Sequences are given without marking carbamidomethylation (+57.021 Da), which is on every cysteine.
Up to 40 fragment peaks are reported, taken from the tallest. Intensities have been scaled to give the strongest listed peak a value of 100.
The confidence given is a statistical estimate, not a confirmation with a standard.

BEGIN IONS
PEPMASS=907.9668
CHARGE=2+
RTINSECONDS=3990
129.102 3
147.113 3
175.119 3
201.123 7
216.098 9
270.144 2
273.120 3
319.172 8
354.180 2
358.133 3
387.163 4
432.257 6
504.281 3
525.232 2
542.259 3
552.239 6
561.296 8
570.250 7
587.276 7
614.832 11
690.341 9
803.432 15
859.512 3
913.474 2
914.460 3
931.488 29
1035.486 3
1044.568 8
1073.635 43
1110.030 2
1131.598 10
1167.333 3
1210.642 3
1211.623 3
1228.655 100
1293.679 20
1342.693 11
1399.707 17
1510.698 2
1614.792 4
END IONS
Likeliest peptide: VTSQGNPSIQLEELGSR
Reliability: near certain
Cleavages seen: 13 of 16 | Stretches of unproven order: V1-T2, S3-Q4, G15-S16
Assignments:
175.119 y1
201.123 b2
216.098 internal SQ
270.144 b3-H2O
273.120 internal SQG
319.172 y3
387.163 internal SQGN
432.257 y4
561.296 y5
570.250 b6-NH3
587.276 b6
614.832 y11^2+
690.341 y6
803.432 y7
913.474 y8-H2O
914.460 y8-NH3
931.488 y8
1044.568 y9
1131.598 y10
1210.642 y11-H2O
1211.623 y11-NH3
1228.655 y11
1342.693 y12
1399.707 y13
1614.792 y15

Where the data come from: The sample was prepared from Homo sapiens. Conditions of this sample: treatment: SP1 motif DNA; method: label-free. The protein sample was treated with trypsin for digestion. Fragmentation was done with HCD.